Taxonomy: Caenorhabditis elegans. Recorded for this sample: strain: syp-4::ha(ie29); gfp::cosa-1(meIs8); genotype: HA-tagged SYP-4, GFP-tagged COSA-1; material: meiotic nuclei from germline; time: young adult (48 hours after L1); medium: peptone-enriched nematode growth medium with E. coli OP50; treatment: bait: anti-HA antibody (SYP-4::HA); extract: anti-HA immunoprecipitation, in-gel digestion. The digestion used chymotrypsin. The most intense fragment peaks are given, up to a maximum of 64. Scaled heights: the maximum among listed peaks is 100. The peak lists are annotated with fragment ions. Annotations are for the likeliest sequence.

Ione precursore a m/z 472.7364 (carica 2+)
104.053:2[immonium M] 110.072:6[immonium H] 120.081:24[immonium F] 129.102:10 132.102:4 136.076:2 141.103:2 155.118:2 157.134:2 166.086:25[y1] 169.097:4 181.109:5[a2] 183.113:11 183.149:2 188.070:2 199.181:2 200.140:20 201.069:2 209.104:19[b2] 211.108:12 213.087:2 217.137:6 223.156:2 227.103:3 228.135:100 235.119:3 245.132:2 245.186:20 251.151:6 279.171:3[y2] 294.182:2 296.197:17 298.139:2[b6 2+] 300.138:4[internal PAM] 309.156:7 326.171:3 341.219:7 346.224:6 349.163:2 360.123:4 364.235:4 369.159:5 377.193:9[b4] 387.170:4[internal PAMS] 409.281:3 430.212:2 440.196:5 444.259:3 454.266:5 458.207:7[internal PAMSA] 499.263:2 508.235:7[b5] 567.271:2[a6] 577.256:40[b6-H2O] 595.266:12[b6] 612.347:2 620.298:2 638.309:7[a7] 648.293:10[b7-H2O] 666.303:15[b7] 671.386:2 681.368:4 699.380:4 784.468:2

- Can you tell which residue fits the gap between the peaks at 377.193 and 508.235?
  Delta = 131.042; match: methionine (M) (residue mass 131.040).

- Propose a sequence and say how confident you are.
  HAPAMSAIF (0.99)